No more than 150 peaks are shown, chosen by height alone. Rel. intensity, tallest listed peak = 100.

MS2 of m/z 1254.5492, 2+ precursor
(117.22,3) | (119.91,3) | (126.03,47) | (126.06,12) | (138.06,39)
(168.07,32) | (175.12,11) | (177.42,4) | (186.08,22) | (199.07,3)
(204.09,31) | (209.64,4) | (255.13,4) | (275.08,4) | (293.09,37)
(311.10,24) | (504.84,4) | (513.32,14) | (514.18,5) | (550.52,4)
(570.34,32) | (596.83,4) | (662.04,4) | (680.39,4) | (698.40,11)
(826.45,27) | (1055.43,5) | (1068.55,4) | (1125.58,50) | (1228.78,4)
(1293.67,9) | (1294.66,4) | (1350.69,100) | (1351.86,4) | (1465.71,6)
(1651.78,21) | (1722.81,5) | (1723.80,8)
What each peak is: 175.12 -> y1 | 513.32 -> y5 | 570.34 -> y6 | 698.40 -> y7 | 826.45 -> y9 | 1068.55 -> y11 | 1125.58 -> y12 | 1293.67 -> y14 | 1350.69 -> y15 | 1465.71 -> y16 | 1651.78 -> y18 | 1722.81 -> y19
Best hit: NGANGADGEAGEDGPAGNQGAQGPAGLR (highly likely)
Chemical formula: C98H154N36O42
Calculated monoisotopic mass: 2507.1021 Da
Mass error: -7.3 ppm
Share of listed intensity explained: 48%
Bond coverage: 12 of 27
Residues the ladder does not order: N1-E9, G11-E12, P15-A16, N18-Q19, G20-A21, P24-L27

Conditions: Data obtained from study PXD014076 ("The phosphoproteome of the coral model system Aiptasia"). The analysed material came from Exaiptasia diaphana. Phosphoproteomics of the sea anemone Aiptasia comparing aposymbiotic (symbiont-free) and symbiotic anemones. Recorded for this sample: material: whole anemones; extract: TiO2 phosphopeptide enrichment after high pH fractionation. Protein cleavage by trypsin. Peaks come from MaxQuant's processed lists, in which most multiply charged fragments are given as 1+.